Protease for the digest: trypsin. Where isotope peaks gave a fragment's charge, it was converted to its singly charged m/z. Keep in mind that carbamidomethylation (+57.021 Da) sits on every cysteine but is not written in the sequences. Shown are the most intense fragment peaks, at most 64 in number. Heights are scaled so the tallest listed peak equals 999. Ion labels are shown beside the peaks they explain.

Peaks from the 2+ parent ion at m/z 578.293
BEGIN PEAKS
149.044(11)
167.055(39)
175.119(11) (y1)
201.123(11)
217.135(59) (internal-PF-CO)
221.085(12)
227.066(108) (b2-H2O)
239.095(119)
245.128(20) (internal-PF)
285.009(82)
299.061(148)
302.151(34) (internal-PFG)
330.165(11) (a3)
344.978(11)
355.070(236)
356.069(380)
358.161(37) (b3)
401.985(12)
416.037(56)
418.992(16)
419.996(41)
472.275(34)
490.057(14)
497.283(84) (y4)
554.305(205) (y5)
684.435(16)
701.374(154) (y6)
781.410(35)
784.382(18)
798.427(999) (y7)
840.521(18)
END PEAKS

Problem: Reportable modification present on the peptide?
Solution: Yes, the following: acetylation on the N-terminus.

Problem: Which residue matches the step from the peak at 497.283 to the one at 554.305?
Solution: The step is 57.022; glycine (G) has residue mass 57.021 and matches it.

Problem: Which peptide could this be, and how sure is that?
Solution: {"[Acetyl]-SDLPFGPPQR": "99%"}